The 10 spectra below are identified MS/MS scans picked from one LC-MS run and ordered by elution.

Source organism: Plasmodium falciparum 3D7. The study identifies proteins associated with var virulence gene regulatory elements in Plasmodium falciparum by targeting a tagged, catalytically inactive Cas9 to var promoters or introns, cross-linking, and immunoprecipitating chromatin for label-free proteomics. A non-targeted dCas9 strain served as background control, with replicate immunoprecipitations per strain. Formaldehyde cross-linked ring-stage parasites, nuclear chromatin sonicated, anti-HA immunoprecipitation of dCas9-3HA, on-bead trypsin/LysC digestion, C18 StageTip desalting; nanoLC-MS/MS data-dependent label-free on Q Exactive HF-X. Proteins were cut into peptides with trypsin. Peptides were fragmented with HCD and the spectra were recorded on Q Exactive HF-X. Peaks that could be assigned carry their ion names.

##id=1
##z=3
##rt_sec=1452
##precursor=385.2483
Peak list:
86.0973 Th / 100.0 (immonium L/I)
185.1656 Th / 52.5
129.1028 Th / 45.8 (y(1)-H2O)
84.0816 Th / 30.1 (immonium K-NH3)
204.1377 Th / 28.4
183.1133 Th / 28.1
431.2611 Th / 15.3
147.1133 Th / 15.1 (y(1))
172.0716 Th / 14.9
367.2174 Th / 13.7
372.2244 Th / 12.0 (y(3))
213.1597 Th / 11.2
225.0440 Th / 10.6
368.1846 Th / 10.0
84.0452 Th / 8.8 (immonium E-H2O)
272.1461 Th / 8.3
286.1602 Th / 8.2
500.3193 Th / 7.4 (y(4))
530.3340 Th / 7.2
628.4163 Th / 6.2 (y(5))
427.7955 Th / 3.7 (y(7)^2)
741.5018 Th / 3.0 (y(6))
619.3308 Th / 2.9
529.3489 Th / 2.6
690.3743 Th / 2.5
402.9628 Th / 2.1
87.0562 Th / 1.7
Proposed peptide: EGLILKKPQK (secure, 99%)
Matched intensity: 51%
Measured neutral mass: 1152.723 Da

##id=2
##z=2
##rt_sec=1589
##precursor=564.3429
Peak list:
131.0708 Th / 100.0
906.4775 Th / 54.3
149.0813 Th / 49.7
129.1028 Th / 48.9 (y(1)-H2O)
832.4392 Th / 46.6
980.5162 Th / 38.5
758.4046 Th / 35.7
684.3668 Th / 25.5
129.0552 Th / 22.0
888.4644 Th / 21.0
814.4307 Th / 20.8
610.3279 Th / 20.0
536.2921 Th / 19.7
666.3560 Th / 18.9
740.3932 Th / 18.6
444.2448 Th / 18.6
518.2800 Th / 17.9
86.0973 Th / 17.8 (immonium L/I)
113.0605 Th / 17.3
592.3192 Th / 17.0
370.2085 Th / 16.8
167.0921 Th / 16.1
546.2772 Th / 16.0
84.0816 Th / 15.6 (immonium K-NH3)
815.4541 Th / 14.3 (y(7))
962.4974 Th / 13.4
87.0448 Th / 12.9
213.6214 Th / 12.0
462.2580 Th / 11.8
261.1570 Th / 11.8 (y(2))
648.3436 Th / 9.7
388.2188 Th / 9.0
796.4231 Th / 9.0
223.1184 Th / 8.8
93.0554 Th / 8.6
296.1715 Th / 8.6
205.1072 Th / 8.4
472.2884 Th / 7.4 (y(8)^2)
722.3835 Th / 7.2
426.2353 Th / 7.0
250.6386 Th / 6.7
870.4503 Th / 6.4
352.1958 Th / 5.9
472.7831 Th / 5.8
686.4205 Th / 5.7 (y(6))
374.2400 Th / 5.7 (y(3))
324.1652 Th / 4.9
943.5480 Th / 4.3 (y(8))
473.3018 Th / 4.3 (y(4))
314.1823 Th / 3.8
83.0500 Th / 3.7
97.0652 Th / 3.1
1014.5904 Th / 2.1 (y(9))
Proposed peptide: LAKENVVLNK (probable, 90%)
Matched intensity: 15%
Measured neutral mass: 1126.671 Da

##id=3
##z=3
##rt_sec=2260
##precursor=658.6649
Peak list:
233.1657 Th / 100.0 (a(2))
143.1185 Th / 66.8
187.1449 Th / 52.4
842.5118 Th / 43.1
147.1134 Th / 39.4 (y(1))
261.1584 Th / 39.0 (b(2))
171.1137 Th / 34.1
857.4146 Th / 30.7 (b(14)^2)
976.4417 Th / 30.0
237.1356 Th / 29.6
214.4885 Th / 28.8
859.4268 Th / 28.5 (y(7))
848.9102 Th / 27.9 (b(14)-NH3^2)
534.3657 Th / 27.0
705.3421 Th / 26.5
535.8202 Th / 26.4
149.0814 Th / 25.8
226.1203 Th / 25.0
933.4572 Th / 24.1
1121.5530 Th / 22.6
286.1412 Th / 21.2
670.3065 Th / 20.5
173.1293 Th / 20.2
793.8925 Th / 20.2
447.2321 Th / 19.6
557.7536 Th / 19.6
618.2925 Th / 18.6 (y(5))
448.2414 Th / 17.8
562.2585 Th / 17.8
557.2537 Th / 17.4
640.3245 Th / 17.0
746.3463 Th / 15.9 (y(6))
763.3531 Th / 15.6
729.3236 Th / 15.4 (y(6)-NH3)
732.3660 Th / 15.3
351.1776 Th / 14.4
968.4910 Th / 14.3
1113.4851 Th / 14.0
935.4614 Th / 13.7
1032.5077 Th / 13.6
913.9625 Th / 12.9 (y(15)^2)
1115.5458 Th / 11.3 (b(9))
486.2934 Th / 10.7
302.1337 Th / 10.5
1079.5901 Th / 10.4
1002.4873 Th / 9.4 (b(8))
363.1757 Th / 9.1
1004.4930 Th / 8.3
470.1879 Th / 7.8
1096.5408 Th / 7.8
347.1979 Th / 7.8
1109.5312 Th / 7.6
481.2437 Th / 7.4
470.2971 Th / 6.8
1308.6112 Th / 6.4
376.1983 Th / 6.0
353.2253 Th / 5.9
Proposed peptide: FLQNNDRNILQNNENK (secure, 99%)
Matched intensity: 29%
Measured neutral mass: 1972.973 Da

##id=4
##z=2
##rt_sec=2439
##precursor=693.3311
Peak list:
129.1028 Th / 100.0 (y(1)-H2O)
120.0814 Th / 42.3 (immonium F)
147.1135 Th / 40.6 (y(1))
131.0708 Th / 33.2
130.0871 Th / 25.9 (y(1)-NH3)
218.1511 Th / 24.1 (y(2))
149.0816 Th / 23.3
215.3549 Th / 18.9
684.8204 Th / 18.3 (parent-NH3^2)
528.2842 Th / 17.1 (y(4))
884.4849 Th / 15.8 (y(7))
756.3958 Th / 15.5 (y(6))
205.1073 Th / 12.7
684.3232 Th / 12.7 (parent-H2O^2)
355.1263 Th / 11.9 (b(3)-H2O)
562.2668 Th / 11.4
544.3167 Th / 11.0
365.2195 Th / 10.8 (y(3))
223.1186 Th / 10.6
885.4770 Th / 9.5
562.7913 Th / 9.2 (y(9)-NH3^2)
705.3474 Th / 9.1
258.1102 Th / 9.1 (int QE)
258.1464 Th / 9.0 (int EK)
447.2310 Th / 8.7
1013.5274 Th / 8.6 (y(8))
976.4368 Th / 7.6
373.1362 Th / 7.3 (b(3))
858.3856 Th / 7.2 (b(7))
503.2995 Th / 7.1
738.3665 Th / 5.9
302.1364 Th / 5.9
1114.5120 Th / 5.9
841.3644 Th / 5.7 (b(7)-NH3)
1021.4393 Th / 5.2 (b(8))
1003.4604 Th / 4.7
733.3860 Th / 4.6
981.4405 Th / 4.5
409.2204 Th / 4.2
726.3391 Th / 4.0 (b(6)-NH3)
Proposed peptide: EDQEKLDYFAK (secure, 99%)
Matched intensity: 67%
Measured neutral mass: 1384.648 Da

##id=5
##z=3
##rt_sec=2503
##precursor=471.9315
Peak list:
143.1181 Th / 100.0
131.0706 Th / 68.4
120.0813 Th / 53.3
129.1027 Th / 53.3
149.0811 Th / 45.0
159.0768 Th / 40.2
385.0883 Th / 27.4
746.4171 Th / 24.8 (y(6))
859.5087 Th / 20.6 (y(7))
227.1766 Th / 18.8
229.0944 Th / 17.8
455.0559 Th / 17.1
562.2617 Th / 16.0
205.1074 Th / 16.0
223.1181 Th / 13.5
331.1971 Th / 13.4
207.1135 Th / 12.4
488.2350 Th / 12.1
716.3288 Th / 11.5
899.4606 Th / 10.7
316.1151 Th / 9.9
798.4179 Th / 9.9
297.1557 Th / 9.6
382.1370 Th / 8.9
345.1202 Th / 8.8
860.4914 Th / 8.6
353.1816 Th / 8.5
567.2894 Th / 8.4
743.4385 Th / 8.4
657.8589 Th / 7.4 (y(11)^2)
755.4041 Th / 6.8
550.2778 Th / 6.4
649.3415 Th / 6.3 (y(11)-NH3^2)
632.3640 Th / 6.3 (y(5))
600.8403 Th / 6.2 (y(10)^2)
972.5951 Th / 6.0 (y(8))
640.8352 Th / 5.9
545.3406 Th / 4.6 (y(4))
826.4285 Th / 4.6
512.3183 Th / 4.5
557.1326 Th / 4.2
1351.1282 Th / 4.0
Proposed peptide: VNNNLLNSIEKR (probable, 90%)
Matched intensity: 11%
Measured neutral mass: 1412.773 Da

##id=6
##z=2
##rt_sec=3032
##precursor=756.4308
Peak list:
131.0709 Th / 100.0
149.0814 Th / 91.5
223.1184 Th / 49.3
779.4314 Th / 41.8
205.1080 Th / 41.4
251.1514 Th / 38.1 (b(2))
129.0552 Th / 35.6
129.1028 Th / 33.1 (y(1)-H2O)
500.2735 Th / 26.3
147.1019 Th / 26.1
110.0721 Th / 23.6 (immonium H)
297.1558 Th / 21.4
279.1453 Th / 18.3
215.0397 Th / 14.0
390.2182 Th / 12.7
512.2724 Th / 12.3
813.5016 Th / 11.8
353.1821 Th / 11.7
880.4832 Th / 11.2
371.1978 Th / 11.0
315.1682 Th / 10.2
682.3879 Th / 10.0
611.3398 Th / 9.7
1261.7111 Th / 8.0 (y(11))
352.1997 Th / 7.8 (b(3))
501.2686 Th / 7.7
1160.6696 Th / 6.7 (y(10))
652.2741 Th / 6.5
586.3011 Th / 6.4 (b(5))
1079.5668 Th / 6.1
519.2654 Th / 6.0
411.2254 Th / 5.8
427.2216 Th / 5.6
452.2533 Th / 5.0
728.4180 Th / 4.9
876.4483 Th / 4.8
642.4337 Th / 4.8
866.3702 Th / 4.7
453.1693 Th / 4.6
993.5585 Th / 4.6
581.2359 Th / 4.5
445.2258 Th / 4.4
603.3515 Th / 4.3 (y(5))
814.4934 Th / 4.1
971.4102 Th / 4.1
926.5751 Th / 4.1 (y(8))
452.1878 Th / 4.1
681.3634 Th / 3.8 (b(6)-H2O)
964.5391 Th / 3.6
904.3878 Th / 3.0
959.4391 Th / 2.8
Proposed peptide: LHTYALPITQNIK (probable, 90%)
Matched intensity: 17%
Measured neutral mass: 1510.847 Da

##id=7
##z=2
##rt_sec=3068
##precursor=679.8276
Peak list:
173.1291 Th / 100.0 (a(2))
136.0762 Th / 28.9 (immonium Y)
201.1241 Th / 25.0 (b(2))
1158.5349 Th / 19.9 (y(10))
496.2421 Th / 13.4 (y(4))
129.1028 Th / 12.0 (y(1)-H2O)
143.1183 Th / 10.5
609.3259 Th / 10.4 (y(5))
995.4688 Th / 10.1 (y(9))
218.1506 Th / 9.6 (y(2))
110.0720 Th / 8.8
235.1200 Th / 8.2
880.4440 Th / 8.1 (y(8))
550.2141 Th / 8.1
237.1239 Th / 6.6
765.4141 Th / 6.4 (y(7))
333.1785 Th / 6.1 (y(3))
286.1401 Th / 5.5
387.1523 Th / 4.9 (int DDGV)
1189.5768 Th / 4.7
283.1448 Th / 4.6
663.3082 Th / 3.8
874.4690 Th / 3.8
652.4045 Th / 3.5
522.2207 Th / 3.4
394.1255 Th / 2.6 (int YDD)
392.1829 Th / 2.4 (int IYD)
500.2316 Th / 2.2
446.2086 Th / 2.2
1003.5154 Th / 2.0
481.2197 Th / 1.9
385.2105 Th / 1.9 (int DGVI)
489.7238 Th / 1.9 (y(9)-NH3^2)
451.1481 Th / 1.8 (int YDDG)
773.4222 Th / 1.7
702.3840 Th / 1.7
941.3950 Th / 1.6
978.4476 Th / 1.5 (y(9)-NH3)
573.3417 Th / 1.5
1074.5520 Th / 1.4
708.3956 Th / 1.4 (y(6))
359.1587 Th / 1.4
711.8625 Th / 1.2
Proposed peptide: TVYDDGVIYDAK (secure, 99%)
Matched intensity: 75%
Measured neutral mass: 1357.641 Da

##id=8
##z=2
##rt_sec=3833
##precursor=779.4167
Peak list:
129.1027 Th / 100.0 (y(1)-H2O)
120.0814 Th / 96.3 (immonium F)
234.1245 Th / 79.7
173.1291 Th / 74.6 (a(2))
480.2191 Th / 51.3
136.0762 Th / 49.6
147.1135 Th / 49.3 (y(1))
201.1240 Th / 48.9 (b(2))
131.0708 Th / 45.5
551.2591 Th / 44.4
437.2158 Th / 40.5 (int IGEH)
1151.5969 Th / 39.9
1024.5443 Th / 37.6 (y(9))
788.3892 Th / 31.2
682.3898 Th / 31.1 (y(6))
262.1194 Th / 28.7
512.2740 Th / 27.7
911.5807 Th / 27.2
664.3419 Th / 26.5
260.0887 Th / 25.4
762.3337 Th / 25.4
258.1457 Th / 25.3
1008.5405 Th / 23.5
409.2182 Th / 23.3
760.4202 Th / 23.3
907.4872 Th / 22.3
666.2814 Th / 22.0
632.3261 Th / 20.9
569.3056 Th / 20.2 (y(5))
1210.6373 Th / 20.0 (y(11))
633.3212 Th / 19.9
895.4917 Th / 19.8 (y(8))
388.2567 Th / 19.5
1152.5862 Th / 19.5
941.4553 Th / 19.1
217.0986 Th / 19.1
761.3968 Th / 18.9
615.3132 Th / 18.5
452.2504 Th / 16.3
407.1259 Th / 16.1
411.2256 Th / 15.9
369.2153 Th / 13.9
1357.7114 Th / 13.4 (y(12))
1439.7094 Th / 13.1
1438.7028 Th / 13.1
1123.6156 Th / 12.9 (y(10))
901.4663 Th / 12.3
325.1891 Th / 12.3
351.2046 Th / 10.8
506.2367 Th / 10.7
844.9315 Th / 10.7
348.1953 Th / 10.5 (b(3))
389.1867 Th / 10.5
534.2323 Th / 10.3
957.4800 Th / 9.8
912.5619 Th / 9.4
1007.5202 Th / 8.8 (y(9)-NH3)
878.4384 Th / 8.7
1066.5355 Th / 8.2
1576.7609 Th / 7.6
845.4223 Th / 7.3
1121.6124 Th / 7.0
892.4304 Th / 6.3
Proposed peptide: SIFSVENVIGEHVK (secure, 99%)
Matched intensity: 36%
Measured neutral mass: 1556.819 Da

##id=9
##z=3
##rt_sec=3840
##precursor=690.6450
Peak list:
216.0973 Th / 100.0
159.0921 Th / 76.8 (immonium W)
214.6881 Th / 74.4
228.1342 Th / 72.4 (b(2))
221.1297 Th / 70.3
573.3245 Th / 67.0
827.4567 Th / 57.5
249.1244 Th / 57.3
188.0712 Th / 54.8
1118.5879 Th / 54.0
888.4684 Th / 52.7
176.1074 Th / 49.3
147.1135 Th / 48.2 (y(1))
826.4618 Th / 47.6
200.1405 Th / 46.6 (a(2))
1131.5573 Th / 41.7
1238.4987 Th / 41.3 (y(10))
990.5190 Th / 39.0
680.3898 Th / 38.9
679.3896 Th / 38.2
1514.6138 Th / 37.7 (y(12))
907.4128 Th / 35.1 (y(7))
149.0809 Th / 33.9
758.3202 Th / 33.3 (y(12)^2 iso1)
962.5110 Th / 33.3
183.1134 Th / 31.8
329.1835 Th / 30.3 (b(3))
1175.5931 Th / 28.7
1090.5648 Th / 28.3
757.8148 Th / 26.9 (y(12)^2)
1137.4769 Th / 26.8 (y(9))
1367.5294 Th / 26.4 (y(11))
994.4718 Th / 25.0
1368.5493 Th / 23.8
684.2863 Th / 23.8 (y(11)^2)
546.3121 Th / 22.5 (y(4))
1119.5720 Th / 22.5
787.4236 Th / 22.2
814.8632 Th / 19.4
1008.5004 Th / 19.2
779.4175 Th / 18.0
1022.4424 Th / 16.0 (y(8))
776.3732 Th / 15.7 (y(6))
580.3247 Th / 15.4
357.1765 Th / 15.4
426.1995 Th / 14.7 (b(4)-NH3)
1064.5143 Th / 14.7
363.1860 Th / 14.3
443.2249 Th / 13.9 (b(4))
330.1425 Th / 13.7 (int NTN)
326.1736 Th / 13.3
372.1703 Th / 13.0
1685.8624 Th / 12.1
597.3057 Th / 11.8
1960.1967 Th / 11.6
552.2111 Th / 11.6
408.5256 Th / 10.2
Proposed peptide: INTNIFETDDMDDRGWK (secure, 99%)
Matched intensity: 32%
Measured neutral mass: 2068.913 Da

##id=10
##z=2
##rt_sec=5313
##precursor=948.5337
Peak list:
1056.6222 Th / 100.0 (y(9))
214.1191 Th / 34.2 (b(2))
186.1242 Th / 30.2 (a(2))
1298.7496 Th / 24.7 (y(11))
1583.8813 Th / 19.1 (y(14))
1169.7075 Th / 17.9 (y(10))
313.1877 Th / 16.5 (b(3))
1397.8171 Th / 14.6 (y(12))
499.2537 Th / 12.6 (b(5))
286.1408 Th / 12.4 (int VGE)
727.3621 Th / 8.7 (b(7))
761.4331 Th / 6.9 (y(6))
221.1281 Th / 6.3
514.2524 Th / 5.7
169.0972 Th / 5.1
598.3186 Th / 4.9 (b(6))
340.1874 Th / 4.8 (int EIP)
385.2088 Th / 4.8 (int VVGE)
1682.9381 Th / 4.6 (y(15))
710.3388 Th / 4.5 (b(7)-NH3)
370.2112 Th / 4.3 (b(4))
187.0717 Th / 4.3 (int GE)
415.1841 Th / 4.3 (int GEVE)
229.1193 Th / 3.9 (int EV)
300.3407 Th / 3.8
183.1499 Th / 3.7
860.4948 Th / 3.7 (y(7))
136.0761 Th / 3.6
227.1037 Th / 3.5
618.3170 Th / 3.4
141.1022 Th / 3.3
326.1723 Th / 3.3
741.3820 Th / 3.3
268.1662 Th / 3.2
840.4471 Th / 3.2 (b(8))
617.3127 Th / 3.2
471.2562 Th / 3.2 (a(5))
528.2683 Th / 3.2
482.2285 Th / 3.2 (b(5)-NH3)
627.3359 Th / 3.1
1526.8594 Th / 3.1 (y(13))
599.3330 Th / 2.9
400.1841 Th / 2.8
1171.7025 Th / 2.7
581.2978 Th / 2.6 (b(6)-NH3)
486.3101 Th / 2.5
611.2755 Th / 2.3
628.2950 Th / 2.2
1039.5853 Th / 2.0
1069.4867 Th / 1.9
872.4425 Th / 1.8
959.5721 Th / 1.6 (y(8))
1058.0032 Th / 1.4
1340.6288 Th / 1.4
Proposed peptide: NVVGEVEIPVVFQTPIR (secure, 99%)
Matched intensity: 81%
Measured neutral mass: 1895.053 Da